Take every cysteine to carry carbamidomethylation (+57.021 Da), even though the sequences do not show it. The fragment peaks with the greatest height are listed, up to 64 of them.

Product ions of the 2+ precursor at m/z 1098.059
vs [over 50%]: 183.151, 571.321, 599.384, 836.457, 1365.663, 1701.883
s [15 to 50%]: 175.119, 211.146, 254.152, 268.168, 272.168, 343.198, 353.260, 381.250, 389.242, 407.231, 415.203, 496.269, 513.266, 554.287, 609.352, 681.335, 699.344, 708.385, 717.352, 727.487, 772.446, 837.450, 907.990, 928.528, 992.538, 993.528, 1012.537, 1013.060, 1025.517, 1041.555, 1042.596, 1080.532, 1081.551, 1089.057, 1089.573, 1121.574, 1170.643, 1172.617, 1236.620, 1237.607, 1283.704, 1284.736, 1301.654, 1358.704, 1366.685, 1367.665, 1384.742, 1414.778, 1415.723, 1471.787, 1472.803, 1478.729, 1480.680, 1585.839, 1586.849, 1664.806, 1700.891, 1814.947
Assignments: 407.231 y3, 708.385 y6, 836.457 y8, 992.538 y10, 1121.574 y11, 1236.620 y12, 1365.663 y13, 1478.729 y14, 1664.806 y15, 343.198 b4, 717.352 b7, 1301.654 y13-CH4SO, 254.152 b3-H2O, 513.266 b6-H2O, 699.344 b7-H2O, 1089.057 prec-H2O²⁺
Leading candidate: LSAASTWLEDEGVGATTVM[Oxidation]LK [near certain]
Modifications: oxidation on M19
Elemental formula: C95H155N23O34S
Theoretical neutral mass: 2194.0828 Da
Matched intensity: 28%
Cleavages seen: 10 of 20
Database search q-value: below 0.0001

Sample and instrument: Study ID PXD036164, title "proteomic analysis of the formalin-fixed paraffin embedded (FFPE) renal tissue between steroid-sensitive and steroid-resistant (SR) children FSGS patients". The sample comes from Homo sapiens. Recorded for this sample: material: kidney biopsy, formalin-fixed paraffin-embedded; clinical group: focal segmental glomerulosclerosis (children). Proteins were proteolysed with trypsin. Instrument used: Q Exactive HF. Fragmentation used: HCD.